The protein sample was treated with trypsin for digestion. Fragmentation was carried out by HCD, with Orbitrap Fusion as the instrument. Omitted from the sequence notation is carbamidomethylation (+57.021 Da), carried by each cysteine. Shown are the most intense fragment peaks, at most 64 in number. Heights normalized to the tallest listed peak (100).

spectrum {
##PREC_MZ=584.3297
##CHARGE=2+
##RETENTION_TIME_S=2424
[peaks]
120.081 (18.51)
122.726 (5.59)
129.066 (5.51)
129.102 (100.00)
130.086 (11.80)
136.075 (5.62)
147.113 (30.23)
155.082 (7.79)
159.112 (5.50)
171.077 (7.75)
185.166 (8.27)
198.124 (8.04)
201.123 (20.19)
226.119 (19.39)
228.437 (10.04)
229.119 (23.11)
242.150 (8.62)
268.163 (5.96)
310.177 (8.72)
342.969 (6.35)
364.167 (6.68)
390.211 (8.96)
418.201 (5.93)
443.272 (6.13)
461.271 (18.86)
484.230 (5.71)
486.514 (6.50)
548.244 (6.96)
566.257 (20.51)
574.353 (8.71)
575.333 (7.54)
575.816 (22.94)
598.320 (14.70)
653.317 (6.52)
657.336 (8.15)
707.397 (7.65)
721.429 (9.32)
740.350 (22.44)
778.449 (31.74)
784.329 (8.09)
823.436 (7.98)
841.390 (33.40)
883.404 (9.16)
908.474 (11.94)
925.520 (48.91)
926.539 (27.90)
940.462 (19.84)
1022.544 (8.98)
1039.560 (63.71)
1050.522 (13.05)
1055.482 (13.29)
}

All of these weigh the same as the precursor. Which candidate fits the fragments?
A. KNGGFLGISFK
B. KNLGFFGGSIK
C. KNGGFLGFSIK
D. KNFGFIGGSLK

The answer is D. Matched b and y ions: 3 for A, 6 for B, 4 for C and 10 for D.

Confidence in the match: 99%
Assignments:
| m/z | ion |
|---|---|
| 147.113 | y1+ |
| 461.271 | y5+ |
| 574.353 | y6+ |
| 721.429 | y7+ |
| 778.449 | y8+ |
| 925.520 | y9+ |
| 1039.560 | y10+ |
| 390.211 | b3+ |
| 707.397 | b6+ |
| 908.474 | b9+ |
| 129.102 | y1-H2O+ |
| 130.086 | y1-NH3+ |
| 1022.544 | y10-NH3+ |
| 226.119 | b2-NH3+ |
| 575.333 | p-H2O++ |
| 575.816 | p-NH3++ |
| 201.123 | int SL |
| 120.081 | immonium F |